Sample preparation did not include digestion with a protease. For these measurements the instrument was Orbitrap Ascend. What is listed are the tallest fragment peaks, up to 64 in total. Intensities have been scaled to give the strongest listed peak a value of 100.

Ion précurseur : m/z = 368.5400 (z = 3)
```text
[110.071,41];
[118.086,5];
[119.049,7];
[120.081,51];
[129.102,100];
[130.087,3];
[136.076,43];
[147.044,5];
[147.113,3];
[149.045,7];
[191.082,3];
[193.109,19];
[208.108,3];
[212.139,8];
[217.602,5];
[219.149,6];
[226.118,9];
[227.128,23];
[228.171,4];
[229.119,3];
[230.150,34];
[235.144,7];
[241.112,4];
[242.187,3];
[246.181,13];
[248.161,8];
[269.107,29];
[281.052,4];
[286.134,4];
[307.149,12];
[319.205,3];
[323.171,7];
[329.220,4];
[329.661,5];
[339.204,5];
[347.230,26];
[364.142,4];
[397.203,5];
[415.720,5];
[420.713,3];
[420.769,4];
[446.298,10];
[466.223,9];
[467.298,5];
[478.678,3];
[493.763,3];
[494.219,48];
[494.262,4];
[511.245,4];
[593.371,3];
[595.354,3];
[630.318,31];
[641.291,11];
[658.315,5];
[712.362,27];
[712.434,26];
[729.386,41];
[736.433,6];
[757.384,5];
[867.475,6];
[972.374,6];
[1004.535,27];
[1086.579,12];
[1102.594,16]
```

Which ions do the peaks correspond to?
y1 +V at 118.086, y2 +K at 246.181, y3 +T at 347.230, y4 +V at 446.298, y5 +F at 593.371, b2 +HM at 269.107, b3 +K at 397.203, b4 +N at 511.245, b5 +F at 658.315, b5(2+) at 329.661, b6 +V at 757.384, b8(2+) +TK at 493.763, y2-18 at 228.171, y3-18 at 329.220, b4-17 at 494.219, b5-17 at 641.291, b7-18(2+) at 420.713, a2 at 241.112, a5 at 630.318, a6 at 729.386, Imm-H at 110.071, Imm-F at 120.081

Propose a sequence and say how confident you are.
HMKNFVTKV - very strong

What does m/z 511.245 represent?
At m/z 511.245: b4, corresponding to the first 4 residues (HMKN), charge 1+.